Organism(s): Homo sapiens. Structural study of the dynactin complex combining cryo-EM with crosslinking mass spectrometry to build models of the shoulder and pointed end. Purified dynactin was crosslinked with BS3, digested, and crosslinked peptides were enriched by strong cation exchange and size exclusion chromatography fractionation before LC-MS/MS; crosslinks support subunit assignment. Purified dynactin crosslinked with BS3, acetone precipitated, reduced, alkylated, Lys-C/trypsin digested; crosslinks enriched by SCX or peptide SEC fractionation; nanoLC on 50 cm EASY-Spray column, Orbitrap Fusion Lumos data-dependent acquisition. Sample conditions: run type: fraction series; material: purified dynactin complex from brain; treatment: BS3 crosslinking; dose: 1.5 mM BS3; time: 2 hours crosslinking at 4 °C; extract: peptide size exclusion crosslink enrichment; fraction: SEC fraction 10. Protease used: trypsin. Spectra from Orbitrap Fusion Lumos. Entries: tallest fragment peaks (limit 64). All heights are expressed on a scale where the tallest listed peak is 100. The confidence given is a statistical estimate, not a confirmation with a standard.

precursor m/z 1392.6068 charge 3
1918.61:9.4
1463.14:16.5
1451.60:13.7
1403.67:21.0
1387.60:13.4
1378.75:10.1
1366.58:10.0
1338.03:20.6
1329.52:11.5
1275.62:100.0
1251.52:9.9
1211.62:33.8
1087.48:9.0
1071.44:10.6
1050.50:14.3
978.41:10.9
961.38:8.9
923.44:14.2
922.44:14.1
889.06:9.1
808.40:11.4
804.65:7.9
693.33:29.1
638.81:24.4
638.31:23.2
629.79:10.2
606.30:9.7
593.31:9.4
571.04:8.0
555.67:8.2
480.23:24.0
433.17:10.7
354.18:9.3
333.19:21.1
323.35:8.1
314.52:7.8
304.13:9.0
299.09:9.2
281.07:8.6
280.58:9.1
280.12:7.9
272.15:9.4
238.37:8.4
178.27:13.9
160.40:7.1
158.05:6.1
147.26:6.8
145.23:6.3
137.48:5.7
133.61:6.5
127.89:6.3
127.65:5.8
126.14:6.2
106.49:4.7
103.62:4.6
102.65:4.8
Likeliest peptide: YGTELNQGDM[+15.9949]KPPSYDSDEGNETEVQPQQNSQLM[+15.9949]WK [probable]
Elemental formula: C175H263N47O68S2 | Mass error: -0.5 ppm | Backbone bonds with an ion: 9 of 35 | Taxon: Homo sapiens | Observed mass: 4174.799 Da | Residues the ladder does not order: Y1-D9, M10-V25, P27-Q28, S31-Q32, W35-K36
Matched peaks:
| m/z | ion |
|---|---|
| 304.13 | b3-H2O |
| 333.19 | y2 |
| 354.18 | internal QPQ |
| 433.17 | b4-H2O |
| 480.23 | y3 |
| 593.31 | y4 |
| 629.79 | y10-NH3 2+ |
| 638.31 | y10 2+ |
| 638.81 | y10 2+ isotope |
| 693.33 | y11-H2O 2+ |
| 808.40 | y6 |
| 922.44 | y7 |
| 923.44 | y7 isotope |
| 961.38 | b9-NH3 |
| 978.41 | b9 |
| 1050.50 | y8 |
| 1211.62 | y10-CH4SO |
| 1275.62 | y10 |
| 1403.67 | y11 |